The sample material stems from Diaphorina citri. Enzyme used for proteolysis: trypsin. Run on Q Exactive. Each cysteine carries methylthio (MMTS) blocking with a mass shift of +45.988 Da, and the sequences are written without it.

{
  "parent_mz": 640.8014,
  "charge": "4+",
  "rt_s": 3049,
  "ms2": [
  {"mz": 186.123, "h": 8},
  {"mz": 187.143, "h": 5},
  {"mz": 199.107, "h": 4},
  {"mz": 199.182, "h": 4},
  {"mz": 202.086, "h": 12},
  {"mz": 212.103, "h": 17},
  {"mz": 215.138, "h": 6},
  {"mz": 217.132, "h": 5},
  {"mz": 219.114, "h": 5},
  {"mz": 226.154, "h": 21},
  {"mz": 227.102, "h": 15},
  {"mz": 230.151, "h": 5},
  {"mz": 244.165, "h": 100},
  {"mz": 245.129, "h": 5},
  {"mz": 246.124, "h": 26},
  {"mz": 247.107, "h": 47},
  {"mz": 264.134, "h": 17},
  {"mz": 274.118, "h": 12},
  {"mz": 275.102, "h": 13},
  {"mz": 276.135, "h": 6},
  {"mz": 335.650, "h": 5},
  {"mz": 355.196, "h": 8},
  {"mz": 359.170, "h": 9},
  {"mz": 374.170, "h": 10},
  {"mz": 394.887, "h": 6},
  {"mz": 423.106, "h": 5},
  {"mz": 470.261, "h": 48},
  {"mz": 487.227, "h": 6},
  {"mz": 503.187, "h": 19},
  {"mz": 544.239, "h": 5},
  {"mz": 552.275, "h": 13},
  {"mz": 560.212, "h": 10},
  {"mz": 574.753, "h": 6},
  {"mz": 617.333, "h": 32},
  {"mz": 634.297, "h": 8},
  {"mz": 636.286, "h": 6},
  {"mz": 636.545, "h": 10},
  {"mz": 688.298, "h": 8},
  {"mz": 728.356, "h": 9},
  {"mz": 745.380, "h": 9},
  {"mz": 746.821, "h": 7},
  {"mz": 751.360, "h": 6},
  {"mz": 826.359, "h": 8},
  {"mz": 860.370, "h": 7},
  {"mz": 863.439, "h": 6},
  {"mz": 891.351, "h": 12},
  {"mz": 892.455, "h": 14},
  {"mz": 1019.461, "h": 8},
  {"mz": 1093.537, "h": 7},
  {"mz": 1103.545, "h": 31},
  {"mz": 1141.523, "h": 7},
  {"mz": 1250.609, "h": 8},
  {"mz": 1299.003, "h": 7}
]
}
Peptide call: QYGGDGKEDMTKFPNFQFPEPK
Certainty: very likely, 90%
PTMs: none; Molecular formula: C116H166N28O36S; Precursor mass error: +1.0 ppm; Matched intensity: 72%; Bond coverage: 7 of 21; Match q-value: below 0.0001; Protein: ATP synthase-coupling factor 6, mitochondrial (LOC103507338, A0A1S3CXW6); Protein positions: 77-98; Measured neutral mass: 2559.176 Da
Ions assigned: 244.165 [y2], 470.261 [y4], 617.333 [y5], 1103.545 [y9], 226.154 [y2-18], 503.187 [b5-18], 264.134 [a2], 212.103 [int. PN], 227.102 [int. PE], 892.455 [y7], 275.102 [b2-17], 552.275 [y9(2+)], 274.118 [b2-18], 636.545 [prec-17(4+)], 374.170 [int. FPE], 560.212 [b6-18], 745.380 [y6], 728.356 [y6-17], 359.170 [int. FPN], 1250.609 [y10], 186.123 [int. GK], 688.298 [b7-18], 634.297 [int. PNFQF], 355.196 [y3-18], 826.359 [b15-17(2+)], 636.286 [prec-18(4+)], 276.135 [int. FQ], 487.227 [int. PNFQ], 245.129 [int. FP], 230.151 [int. TK], 217.132 [int. FP-28], 199.107 [int. PE-28]